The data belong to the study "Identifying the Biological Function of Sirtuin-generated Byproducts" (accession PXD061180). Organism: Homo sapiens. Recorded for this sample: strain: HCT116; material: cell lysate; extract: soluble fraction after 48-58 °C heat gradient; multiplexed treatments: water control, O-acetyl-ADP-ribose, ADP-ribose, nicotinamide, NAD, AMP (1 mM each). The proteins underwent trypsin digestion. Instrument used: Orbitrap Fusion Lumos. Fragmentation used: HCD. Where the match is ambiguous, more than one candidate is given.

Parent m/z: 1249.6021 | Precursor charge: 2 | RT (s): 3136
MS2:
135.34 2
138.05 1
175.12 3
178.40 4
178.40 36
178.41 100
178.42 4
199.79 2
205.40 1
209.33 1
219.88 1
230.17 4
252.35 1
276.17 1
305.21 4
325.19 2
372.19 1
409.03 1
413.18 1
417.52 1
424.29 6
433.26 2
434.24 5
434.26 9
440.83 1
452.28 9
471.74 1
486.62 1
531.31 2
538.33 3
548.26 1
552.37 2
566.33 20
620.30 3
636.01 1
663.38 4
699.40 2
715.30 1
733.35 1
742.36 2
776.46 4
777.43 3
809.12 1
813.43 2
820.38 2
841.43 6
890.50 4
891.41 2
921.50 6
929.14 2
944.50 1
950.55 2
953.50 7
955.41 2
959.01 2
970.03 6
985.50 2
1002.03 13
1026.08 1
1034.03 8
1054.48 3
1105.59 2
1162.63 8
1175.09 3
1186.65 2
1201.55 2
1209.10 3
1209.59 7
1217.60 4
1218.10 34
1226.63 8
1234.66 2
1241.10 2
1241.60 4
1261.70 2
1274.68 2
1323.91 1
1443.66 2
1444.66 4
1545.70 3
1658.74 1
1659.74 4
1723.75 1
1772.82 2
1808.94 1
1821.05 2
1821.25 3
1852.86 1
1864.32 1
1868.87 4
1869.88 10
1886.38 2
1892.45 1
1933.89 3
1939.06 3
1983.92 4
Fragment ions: 175.12 = y1; 276.17 = y2; 305.21 = intact tag; 424.29 = a1; 434.24 = y4; 452.28 = b1; 538.33 = a2; 566.33 = b2; 663.38 = b3; 733.35 = y7-CH4SO; 776.46 = b4; 820.38 = y8-CH4SO; 890.50 = b5; 891.41 = y9-CH4SO; 955.41 = y9; 1054.48 = y10-CH4SO; 1105.59 = b7; 1201.55 = y11-CH4SO; 1217.60 = parent-CH4SO 2+; 1443.66 = y13-CH4SO; 1658.74 = y15-CH4SO; 1868.87 = y17-CH4SO
Best candidate: [TMTpro]-FNPLNTNQFYASSM[Oxidation]EGTTR [very likely, 90%]
Modified residues: a TMTpro tag on the N-terminus and oxidation on M14; Matched intensity: 19%; Protein's organism: Homo sapiens; Observed mass: 2497.190 Da; Residues whose order the peaks leave open: T6-N7, Q8-Y10, A11-E15, G16-T17